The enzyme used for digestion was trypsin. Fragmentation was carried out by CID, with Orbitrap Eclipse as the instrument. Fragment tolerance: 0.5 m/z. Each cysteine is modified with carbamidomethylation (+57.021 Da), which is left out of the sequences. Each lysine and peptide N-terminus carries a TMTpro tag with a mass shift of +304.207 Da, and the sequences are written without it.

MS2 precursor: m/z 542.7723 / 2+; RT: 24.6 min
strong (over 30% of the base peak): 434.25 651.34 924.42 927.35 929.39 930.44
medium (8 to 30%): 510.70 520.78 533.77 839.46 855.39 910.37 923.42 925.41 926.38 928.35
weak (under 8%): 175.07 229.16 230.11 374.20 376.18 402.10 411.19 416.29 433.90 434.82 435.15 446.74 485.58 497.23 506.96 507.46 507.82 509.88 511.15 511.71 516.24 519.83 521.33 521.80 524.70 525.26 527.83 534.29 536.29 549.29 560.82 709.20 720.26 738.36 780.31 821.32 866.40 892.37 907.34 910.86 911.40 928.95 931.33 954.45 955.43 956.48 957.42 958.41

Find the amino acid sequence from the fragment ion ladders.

With m/z 542.7723 and charge 2+, the precursor has a neutral mass of 1083.530 Da.

y ladder, starting at 19.018 for water plus a proton, read from the C-terminus:
y1 175.07: +156.05 = R
y ion 434.25: +259.18 = a gap (could be C(+57.02) + V, or M + Q, in either order)
y ion 709.20: +274.95 = a gap (could be C(+57.02) + D, or F + Q, or M(+15.99) + Q, in either order)
From the end of the y ladder to the whole peptide (MH+): 375.34 = A with the terminal +304.21

For the b series, read from the N-terminus and start from a proton (1.007):
b1 376.18: +375.17 = A with the terminal +304.21
b2 536.29: +160.11 = C(+57.02)
b3 651.34: +115.05 = D
b4 738.36: +87.02 = S
b5 839.46: +101.10 = T
b6 910.37: +70.91 = A
Subtract the last b ion from the whole peptide (MH+, less water): 156.16 = R

For the matched peptide, ACDSTAR, the calculated mass is 1083.530 Da.

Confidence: confident, 99%
Ion assignments: y1 at 175.07 | y2-NH3 at 229.16 | b1 at 376.18 | y4 at 434.25 | parent-H2O(2+) at 533.77 | b2 at 536.29 | b3 at 651.34 | y6 at 709.20 | b4 at 738.36 | b5-H2O at 821.32 | b5 at 839.46 | b6-H2O at 892.37 | b6 at 910.37